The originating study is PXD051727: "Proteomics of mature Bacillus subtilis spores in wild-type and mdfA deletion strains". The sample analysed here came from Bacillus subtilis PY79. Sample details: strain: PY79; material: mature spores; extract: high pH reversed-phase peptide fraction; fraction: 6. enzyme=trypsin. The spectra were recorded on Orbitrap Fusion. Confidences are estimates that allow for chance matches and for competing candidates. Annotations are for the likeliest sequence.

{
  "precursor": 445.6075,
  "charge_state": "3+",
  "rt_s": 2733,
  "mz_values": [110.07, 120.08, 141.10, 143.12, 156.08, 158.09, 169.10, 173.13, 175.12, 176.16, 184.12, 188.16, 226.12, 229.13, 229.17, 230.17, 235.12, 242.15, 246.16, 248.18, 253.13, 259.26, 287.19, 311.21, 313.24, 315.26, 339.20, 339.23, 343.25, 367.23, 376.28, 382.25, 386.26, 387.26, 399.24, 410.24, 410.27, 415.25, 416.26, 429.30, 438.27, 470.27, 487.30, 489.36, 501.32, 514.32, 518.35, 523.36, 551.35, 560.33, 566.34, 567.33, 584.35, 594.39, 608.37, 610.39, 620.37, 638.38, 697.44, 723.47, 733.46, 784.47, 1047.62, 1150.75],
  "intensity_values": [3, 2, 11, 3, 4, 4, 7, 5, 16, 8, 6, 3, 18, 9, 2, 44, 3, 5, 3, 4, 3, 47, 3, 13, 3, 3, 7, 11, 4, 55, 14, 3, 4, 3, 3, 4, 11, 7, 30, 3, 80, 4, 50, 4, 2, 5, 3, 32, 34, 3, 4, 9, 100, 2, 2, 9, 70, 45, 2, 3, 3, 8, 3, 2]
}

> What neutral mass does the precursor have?
First m/z − 1.00728, then × 3: 1333.801 Da.

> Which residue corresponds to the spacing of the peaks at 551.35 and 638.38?
Taking the difference yields 87.03, in agreement with serine (S), residue mass 87.03.

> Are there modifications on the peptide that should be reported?
Yes, namely a TMT 6/10/11-plex tag on the N-terminus.

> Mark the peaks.
mz,ion
175.12,y1
246.16,y2
416.26,y4
487.30,y5
584.35,y6
697.44,y7
784.47,y8
367.23,b1
184.12,b1²⁺
438.27,b2
551.35,b3
638.38,b4
158.09,y1-NH3
229.13,y2-NH3
399.24,y4-NH3
470.27,y5-NH3
567.33,y6-NH3
620.37,b4-H2O
733.46,b5-H2O
339.23,a1
410.27,a2
523.36,a3
610.39,a4
141.10,internal PA-CO
169.10,internal PA
226.12,internal PAG
242.15,internal AGI
339.20,internal IPAG
410.24,internal PAGIA
110.07,Imm-H
230.17,intact tag

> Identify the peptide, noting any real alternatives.
[TMT6plex]-HAISIPAGIAR
Assignment confidence: 99%
Other possibilities: none in contention

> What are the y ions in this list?
y1, y2, y4, y5, y6, y7 and y8.

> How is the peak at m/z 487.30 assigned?
Peak m/z 487.30 -> y5: the last 5 residues (AGIAR), charge 1+.